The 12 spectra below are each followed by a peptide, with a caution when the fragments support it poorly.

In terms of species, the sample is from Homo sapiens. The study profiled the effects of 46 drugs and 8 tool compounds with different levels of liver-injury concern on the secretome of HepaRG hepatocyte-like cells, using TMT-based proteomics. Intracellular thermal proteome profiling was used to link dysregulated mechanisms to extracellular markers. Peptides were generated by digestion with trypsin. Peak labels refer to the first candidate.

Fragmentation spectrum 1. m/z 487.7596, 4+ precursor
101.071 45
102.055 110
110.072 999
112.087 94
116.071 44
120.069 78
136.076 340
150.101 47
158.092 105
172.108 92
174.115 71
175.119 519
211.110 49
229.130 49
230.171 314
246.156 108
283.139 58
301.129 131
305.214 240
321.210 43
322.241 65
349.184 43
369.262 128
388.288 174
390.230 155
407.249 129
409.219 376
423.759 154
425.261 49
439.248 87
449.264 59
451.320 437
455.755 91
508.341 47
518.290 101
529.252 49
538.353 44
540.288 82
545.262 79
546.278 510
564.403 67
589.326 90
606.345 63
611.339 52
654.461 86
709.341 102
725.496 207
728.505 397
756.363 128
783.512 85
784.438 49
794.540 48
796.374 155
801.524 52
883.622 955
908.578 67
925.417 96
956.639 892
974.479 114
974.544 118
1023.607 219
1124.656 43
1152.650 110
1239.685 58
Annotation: y1+ +R = 175.119, y2+ +A = 246.156, y3+ +Y = 409.219, y4+ +H = 546.278, y5+ +Y = 709.341, y6+ +S = 796.374, y7+ +E = 925.417, b1++ +[TMTpro]-K[TMTpro] = 369.262, b2+ +G = 794.540, b3+ +N = 908.578, b4+ +N[Deamidated] = 1023.607, b5+ +E = 1152.650, b6+ +S = 1239.685, y1-NH3+ = 158.092, y2-NH3+ = 229.130, y4-NH3+ = 529.252, b6-H2O++ = 611.339, a5+ = 1124.656, immonium E = 102.055, immonium H = 110.072, immonium R-NH3 = 112.087, immonium Y = 136.076, intact tag = 305.214
Candidates, best first:
#1 [TMTpro]-K[TMTpro]GNN[Deamidated]ESYHYAR (prob. 90%)
#2 [TMTpro]-K[TMTpro]GN[Deamidated]NESYHYAR (prob. 5%)
Calculated monoisotopic mass: 1947.0096 Da | Bond coverage: 10 of 10 | Source protein: 1,4-alpha-glucan-branching enzyme (GBE1, Q04446) | Protein positions: 554-564

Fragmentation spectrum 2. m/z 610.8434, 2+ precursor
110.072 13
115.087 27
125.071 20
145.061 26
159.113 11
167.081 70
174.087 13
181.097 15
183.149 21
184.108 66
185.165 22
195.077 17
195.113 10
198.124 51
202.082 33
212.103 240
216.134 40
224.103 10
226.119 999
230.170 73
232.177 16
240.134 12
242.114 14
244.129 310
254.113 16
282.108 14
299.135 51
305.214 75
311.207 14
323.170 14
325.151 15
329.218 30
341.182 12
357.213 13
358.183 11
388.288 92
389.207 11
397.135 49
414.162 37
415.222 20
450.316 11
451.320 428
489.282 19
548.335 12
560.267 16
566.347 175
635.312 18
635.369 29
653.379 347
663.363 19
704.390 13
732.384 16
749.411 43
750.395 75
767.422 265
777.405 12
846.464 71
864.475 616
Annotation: y1+ +K[TMTpro] = 451.320, y2+ +D = 566.347, y3+ +S = 653.379, y4+ +N = 767.422, y5+ +P = 864.475, y6++ +L = 489.282, b2+ +GS = 145.061, b3+ +V = 244.129, b4+ +L = 357.213, y2-H2O+ = 548.335, y3-H2O+ = 635.369, y4-H2O+ = 749.411, y4-NH3+ = 750.395, y5-H2O+ = 846.464, b3-H2O+ = 226.119, a3+ = 216.134, a4+ = 329.218, internal-NS-CO = 174.087, internal-PN-CO = 184.108, internal-NS = 202.082, internal-PN = 212.103, internal-PNS = 299.135, internal-PNSD = 414.162, intact tag = 305.214
Candidates, best first:
#1 GSVLPNSDK[TMTpro] (prob. 99%)
Calculated monoisotopic mass: 1219.6733 Da | Bond coverage: 7 of 8 | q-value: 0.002 | Source protein: Sterol carrier protein 2 (SCP2, P22307) | Protein positions: 483-491

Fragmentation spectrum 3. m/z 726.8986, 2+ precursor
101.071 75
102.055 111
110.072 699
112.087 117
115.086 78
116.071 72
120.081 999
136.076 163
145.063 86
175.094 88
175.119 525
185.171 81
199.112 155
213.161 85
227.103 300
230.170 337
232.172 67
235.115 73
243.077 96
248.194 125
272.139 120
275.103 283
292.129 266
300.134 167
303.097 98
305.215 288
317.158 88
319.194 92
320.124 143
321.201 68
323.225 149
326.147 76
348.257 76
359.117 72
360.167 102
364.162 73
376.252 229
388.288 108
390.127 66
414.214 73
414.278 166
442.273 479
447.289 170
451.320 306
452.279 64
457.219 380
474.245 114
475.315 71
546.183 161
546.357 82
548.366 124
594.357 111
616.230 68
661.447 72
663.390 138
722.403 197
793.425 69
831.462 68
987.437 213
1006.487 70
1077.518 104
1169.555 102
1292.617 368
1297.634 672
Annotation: y1+ +R = 175.119, y3+ +PW[Oxidation] = 474.245, b1+ +[TMTpro]-A = 376.252, b2+ +A = 447.289, b3+ +F = 594.357, y2-NH3+ = 360.167, y3-NH3+ = 457.219, a1+ = 348.257, immonium Q = 101.071, immonium R-NH3 = 112.087, immonium F = 120.081, intact tag = 305.215
Candidates, best first:
#1 [TMTpro]-AAFQLGSPW[Oxidation]R (prob. 60%)

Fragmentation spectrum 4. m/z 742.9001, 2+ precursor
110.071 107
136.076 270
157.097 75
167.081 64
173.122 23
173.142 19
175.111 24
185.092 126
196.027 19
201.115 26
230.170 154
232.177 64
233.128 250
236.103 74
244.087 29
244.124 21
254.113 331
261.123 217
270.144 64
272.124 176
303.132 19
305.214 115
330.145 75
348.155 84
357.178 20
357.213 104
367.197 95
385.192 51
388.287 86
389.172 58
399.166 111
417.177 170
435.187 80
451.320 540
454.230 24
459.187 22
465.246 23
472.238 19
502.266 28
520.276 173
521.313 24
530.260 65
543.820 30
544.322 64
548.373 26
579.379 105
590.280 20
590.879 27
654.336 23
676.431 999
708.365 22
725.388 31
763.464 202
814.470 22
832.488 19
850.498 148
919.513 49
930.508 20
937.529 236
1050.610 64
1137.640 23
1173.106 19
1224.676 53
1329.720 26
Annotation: y1+ +K[TMTpro] = 451.320, y2+ +Q = 579.379, y3+ +P = 676.431, y4+ +S = 763.464, y5+ +S = 850.498, y6+ +S = 937.529, y7+ +I = 1050.610, y8+ +S = 1137.640, y9+ +S = 1224.676, b2+ +YP = 261.123, b3+ +S = 348.155, b4+ +S = 435.187, y5-H2O+ = 832.488, y6-H2O+ = 919.513, b3-H2O+ = 330.145, b4-H2O+ = 417.177, b5-H2O+ = 530.260, a2+ = 233.128, internal-PS-CO = 157.097, internal-PS-H2O = 167.081, internal-PS = 185.092, internal-PSS-H2O = 254.113, internal-PSS = 272.124, internal-PSSIS = 472.238, immonium Y = 136.076, intact tag = 305.214
Candidates, best first:
#1 YPSSISSSPQK[TMTpro] (prob. 99%)
Calculated monoisotopic mass: 1483.7843 Da | Bond coverage: 9 of 10 | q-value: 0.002 | Source protein: Ubiquitin-associated protein 2-like (UBAP2L, Q14157) | Protein positions: 602-612

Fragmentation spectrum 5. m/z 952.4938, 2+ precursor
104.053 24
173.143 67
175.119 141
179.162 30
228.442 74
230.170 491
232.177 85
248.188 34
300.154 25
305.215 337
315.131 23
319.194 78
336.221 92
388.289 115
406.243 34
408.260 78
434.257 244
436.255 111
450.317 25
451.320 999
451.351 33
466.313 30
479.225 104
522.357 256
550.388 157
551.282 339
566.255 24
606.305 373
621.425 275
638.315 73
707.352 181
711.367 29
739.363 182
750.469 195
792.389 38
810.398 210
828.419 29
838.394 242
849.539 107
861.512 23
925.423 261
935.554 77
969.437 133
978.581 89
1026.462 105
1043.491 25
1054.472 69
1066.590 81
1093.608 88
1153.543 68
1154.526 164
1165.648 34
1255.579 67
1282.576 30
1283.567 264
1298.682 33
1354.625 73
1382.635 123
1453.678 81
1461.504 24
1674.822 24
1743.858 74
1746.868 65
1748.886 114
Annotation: y1+ +K[TMTpro] = 451.320, y2+ +A = 522.357, y3+ +V = 621.425, y4+ +Q[Deamidated] = 750.469, y6+ +GQ = 935.554, y7+ +M = 1066.590, y9+ +TM = 1298.682, b1+ +[TMTpro]-E = 434.257, b3+ +GD = 606.305, b4+ +T = 707.352, b5+ +M = 838.394, b6+ +M = 969.437, b7+ +G = 1026.462, b8+ +Q = 1154.526, b9+ +Q[Deamidated] = 1283.567, b10+ +V = 1382.635, b11+ +A = 1453.678, y5-NH3+ = 861.512, a5+ = 810.398, a10+ = 1354.625, internal-Q[Deamidated]VA = 300.154, internal-GQQ[Deamidated] = 315.131, immonium M = 104.053, intact tag = 305.215
Candidates, best first:
#1 [TMTpro]-EGDTMMGQQ[Deamidated]VAK[TMTpro] (prob. 99%)
Calculated monoisotopic mass: 1902.9676 Da | Bond coverage: 10 of 11 | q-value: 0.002 | Source protein: Prostaglandin reductase 1 (PTGR1, Q14914) | Protein positions: 59-70

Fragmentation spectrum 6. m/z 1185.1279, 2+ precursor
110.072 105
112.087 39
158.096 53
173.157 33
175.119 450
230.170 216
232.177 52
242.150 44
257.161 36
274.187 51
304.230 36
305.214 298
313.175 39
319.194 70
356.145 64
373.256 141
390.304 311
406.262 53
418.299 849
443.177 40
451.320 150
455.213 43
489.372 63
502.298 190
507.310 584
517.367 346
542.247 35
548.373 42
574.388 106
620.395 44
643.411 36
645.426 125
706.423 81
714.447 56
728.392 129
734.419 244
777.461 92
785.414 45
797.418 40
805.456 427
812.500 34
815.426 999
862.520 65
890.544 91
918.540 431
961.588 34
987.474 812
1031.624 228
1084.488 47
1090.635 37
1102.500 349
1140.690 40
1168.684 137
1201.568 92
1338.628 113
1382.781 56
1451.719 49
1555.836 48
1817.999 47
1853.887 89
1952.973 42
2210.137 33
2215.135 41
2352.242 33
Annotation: y1+ +R = 175.119, y2+ +V = 274.187, y3+ +V = 373.256, y4+ +E = 502.298, y6+ +PE = 728.392, y7+ +S = 815.426, y9+ +GD = 987.474, y10+ +N[Deamidated] = 1102.500, y11+ +V = 1201.568, y12+ +H = 1338.628, y13+ +I = 1451.719, b1+ +[TMTpro]-L = 418.299, b2+ +V = 517.367, b3+ +G = 574.388, b4+ +C[Carbamidomethyl] = 734.419, b5+ +A = 805.456, b6+ +I = 918.540, b7+ +I = 1031.624, b8+ +H = 1168.684, b10+ +VN[Deamidated] = 1382.781, y2-NH3+ = 257.161, y7-H2O+ = 797.418, y10-H2O+ = 1084.488, a1+ = 390.304, a2+ = 489.372, a4+ = 706.423, a5+ = 777.461, a6+ = 890.544, a8+ = 1140.690, internal-PEE = 356.145, internal-SPEE = 443.177, internal-PEEV = 455.213, immonium H = 110.072, immonium R-NH3 = 112.087, intact tag = 305.214
Candidates, best first:
#1 [TMTpro]-LVGC[Carbamidomethyl]AIIHVN[Deamidated]GDSPEEVVR (prob. 99%)
Calculated monoisotopic mass: 2368.2381 Da | Bond coverage: 16 of 18 | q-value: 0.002 | Source protein: 2-oxoadipate dehydrogenase complex component E1 (DHTKD1, Q96HY7) | Protein positions: 389-407

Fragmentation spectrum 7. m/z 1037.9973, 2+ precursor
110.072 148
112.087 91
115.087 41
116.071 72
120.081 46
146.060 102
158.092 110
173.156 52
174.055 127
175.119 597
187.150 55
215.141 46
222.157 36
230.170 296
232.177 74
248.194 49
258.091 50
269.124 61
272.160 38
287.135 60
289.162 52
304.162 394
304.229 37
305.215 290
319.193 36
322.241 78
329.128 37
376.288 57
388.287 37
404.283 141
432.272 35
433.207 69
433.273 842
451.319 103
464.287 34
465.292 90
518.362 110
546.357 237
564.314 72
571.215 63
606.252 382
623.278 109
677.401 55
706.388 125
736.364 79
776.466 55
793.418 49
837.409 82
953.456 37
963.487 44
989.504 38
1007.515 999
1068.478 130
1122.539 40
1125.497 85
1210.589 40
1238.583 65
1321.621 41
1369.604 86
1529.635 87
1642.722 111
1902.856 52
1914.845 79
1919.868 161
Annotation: y1+ +R = 175.119, y2+ +E = 304.162, y3+ +E = 433.207, y4+ +W[Trp->Kynurenin] = 623.278, y5+ +I = 736.364, y6+ +T = 837.409, y8+ +GL = 1007.515, y9+ +D = 1122.539, y11+ +SC[Carbamidomethyl] = 1369.604, y12+ +C[Carbamidomethyl] = 1529.635, y13+ +I = 1642.722, b1+ +[TMTpro]-Q = 433.273, b2+ +I = 546.357, b3+ +C[Carbamidomethyl] = 706.388, b4+ +S = 793.418, b5+ +C[Carbamidomethyl] = 953.456, b6+ +D = 1068.478, b7+ +G = 1125.497, b8+ +L = 1238.583, y1-NH3+ = 158.092, y2-NH3+ = 287.135, y4-NH3+ = 606.252, y8-H2O+ = 989.504, b9-H2O+ = 1321.621, a2+ = 518.362, a8+ = 1210.589, internal-LT = 215.141, internal-GLT = 272.160, immonium R-NH3 = 112.087, intact tag = 305.215
Candidates, best first:
#1 [TMTpro]-QIC[Carbamidomethyl]SC[Carbamidomethyl]DGLTIW[Trp->Kynurenin]EER (prob. 90%)
Calculated monoisotopic mass: 2073.9784 Da | Bond coverage: 13 of 13 | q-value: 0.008 | Source protein: Copper chaperone for superoxide dismutase (CCS, O14618) | Protein positions: 242-255

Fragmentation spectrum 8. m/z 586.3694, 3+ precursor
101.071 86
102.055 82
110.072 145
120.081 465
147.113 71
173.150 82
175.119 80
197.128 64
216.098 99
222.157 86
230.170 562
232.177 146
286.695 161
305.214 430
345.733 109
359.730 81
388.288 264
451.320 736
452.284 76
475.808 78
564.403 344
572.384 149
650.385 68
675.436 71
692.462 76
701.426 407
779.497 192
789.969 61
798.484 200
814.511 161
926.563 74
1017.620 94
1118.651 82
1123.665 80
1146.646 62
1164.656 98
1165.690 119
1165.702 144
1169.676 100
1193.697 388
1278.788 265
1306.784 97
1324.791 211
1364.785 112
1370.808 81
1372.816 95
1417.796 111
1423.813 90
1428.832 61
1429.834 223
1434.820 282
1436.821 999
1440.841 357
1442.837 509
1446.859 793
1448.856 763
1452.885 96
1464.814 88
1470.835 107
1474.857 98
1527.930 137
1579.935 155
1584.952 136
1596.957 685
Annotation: y1+ +K[TMTpro] = 451.320, y2+ +I = 564.403, y3+ +Q = 692.462, y4+ +S = 779.497, y5+ +F = 926.563, y8+ +REL = 1324.791, b3++ +[TMTpro]-KRE = 359.730, b7+ = 1193.697, b8+ +I = 1306.784, y3-NH3+ = 675.436, b2-NH3+ = 572.384, b2-NH3++ = 286.695, b3-NH3+ = 701.426, b4-NH3+ = 814.511, a7+ = 1165.702, a8+ = 1278.788, immonium Q = 101.071, immonium E = 102.055, immonium F = 120.081, intact tag = 305.214
Candidates, best first:
#1 [TMTpro]-KRELFSQIK[TMTpro] (prob. 95%)
Calculated monoisotopic mass: 1756.0856 Da | Bond coverage: 7 of 8 | Source protein: Thiol S-methyltransferase TMT1B (TMT1B, Q6UX53) | Protein positions: 55-63

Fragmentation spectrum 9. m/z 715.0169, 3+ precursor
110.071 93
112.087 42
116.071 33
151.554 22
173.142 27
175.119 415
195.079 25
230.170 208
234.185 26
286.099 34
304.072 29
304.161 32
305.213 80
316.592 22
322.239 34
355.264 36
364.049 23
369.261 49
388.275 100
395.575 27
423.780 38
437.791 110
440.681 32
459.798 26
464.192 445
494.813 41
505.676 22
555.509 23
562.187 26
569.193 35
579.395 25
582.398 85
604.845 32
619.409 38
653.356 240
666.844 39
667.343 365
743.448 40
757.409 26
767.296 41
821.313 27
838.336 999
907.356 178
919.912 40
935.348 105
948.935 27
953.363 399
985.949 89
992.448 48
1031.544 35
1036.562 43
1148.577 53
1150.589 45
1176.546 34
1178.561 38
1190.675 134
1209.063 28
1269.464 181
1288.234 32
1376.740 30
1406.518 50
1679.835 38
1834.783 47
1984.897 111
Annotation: y1+ +R = 175.119, y2+ +E = 304.161, y3+ +C[Carbamidomethyl] = 464.192, y6+ +STD = 767.296, y7+ +A = 838.336, y8+ +N[Deamidated] = 953.363, y12+ = 1269.464, y13+ +H = 1406.518, b1++ +[TMTpro]-K[TMTpro] = 369.261, b2++ +H = 437.791, b4++ +GG = 494.813, b6+ +SD = 1190.675, b7++ +N[Deamidated] = 653.356, b8+ +A = 1376.740, b11+ +STD = 1679.835, y4-NH3+ = 562.187, y7-NH3+ = 821.313, y8-H2O+ = 935.348, immonium H = 110.071, immonium R-NH3 = 112.087, intact tag = 305.213
Candidates, best first:
#1 [TMTpro]-K[TMTpro]HGGSDN[Deamidated]ASTDC[Carbamidomethyl]ER (prob. 99%)
Calculated monoisotopic mass: 2142.0257 Da | Bond coverage: 9 of 13 | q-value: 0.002 | Source protein: Nardilysin (NRDC, O43847) | Protein positions: 258-271

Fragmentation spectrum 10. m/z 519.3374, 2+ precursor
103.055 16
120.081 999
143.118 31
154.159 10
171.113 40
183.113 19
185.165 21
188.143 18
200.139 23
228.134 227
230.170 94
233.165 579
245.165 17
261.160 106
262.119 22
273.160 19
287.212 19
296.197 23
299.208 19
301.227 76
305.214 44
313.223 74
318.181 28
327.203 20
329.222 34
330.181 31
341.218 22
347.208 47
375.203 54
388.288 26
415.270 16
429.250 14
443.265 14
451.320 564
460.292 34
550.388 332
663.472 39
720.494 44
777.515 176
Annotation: y1+ +K[TMTpro] = 451.320, y2+ +V = 550.388, y3+ +L = 663.472, y4+ +G = 720.494, y5+ +G = 777.515, b2+ +FL = 261.160, b3+ +G = 318.181, b4+ +G = 375.203, a2+ = 233.165, a4+ = 347.208, internal-LG-CO = 143.118, internal-LG = 171.113, internal-LGG = 228.134, internal-GGLV = 327.203, internal-LGGL = 341.218, immonium F = 120.081, intact tag = 305.214
Candidates, best first:
#1 FLGGLVK[TMTpro] (prob. 98%)
Calculated monoisotopic mass: 1036.6606 Da | Bond coverage: 5 of 6 | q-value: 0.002 | Source protein: Extended synaptotagmin-1 (ESYT1, Q9BSJ8) | Protein positions: 665-671

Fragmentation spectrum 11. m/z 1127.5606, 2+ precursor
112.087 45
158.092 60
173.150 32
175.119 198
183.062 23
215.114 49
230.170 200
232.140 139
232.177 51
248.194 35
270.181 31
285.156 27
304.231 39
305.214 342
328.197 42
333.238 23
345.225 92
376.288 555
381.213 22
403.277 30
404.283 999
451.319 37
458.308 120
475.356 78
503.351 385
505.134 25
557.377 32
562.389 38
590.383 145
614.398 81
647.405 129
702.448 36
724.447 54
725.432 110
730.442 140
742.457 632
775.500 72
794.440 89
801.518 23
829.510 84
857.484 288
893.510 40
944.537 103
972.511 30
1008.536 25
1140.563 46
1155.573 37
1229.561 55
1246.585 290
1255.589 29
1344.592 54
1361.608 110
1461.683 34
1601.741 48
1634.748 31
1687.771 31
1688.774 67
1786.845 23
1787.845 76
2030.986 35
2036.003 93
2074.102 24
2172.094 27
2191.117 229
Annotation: y1+ +R = 175.119, y2+ +G = 232.140, y3+ +L = 345.225, y4+ +L = 458.308, y5+ +V = 557.377, y6+ +G = 614.398, y7+ +Q = 742.457, y8+ +D = 857.484, y9+ +D = 972.511, y11+ +C[Carbamidomethyl]N = 1246.585, y12+ +N[Deamidated] = 1361.608, b1+ +[TMTpro]-V = 404.283, b2+ +V = 503.351, b3+ +S = 590.383, b4+ +G = 647.405, b5+ +M[Oxidation] = 794.440, b6+ +V = 893.510, b7+ +N[Deamidated] = 1008.536, y1-NH3+ = 158.092, y2-NH3+ = 215.114, y3-NH3+ = 328.197, y7-NH3+ = 725.432, y11-NH3+ = 1229.561, y12-NH3+ = 1344.592, y16-CH4SO+ = 1687.771, y17-CH4SO+ = 1786.845, b5-CH4SO+ = 730.442, b6-CH4SO+ = 829.510, b7-CH4SO+ = 944.537, a1+ = 376.288, a2+ = 475.356, a3+ = 562.389, internal-GVL = 270.181, internal-QGV = 285.156, internal-N[Deamidated]C[Carbamidomethyl]ND = 505.134, immonium R-NH3 = 112.087, intact tag = 305.214
Candidates, best first:
#1 [TMTpro]-VVSGM[Oxidation]VN[Deamidated]C[Carbamidomethyl]NDDQGVLLGR (prob. 99%)
Calculated monoisotopic mass: 2253.1054 Da | Bond coverage: 16 of 17 | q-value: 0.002 | Source protein: Protein-glutamine gamma-glutamyltransferase 2 (TGM2, P21980) | Protein positions: 223-240

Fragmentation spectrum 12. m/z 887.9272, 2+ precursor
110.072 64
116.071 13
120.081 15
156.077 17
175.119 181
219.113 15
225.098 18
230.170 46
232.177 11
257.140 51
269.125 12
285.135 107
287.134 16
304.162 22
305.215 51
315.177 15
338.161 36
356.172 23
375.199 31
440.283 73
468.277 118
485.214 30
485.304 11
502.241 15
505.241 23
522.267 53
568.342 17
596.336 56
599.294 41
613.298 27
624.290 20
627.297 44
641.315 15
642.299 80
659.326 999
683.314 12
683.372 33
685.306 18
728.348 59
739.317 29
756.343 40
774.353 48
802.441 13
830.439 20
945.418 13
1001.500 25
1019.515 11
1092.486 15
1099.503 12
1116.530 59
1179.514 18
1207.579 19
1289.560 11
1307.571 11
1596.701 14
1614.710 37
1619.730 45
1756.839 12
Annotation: y1+ +R = 175.119, y2+ +E = 304.162, y3+ +A = 375.199, y4+ +F = 522.267, y5+ +H = 659.326, y6+ +N[Deamidated] = 774.353, y8+ +GN = 945.418, y9+ +F = 1092.486, y10+ +S = 1179.514, y11+ +Q = 1307.571, b1+ +[TMTpro]-Y = 468.277, b2+ +Q = 596.336, b3+ +S = 683.372, b4+ +F = 830.439, b6+ +GN = 1001.500, b7+ +N[Deamidated] = 1116.530, b8++ +H = 627.297, y2-NH3+ = 287.134, y4-NH3+ = 505.241, y5-H2O+ = 641.315, y5-NH3+ = 642.299, y6-H2O+ = 756.343, y11-H2O+ = 1289.560, b7-NH3+ = 1099.503, a1+ = 440.283, a2+ = 568.342, a4+ = 802.441, internal-FA = 219.113, internal-HF-CO = 257.140, internal-HF = 285.135, internal-HFA = 356.172, internal-HFAE = 485.214, immonium H = 110.072, immonium F = 120.081, intact tag = 305.215
Candidates, best first:
#1 [TMTpro]-YQSFGNN[Deamidated]HFAER (prob. 99%)
Calculated monoisotopic mass: 1773.8395 Da | Bond coverage: 10 of 11 | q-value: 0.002 | Source protein: UDP-glucuronosyltransferase 1A6 (UGT1A6, P19224) | Protein positions: 91-102